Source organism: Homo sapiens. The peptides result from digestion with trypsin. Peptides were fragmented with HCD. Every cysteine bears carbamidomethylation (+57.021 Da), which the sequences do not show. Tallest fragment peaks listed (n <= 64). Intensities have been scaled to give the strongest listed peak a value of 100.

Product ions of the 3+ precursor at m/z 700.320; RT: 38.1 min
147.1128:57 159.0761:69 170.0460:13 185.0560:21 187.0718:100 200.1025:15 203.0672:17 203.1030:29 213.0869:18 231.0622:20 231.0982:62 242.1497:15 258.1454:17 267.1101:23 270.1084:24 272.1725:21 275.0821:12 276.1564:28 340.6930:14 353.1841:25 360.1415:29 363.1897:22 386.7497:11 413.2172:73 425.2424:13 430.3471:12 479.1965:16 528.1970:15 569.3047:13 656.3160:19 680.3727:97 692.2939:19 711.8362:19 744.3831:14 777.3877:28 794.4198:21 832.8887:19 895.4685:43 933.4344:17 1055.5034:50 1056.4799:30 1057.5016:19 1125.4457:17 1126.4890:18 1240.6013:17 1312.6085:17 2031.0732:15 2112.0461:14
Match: GETEELQANACTNPAVHEK selected as M+1
Estimated confidence: 70%
Runners-up: GETEELQ(+0.98)ANACTNPAVHEK (10%); GETEELQAN(+0.98)ACTNPAVHEK (5%)
Neutral mass: 2097.938 Da (M+1 peak)
Assignments (first sequence):
147.1128 y1
276.1564 y2
413.2172 y3
680.3727 y6
340.6930 y6++
794.4198 y7
895.4685 y8
1055.5034 y9
1240.6013 y11
656.3160 y12++
187.0718 b2
258.1454 y2-H2O
777.3877 y7-NH3
711.8362 y13-NH3++
832.8887 y15-NH3++
270.1084 b3-H2O
528.1970 b5-H2O
159.0761 a2
200.1025 QA internal
203.1030 ET-CO internal
213.0869 ET-H2O internal
231.0982 ET internal
242.1497 LQ internal
267.1101 HE internal
360.1415 ETE internal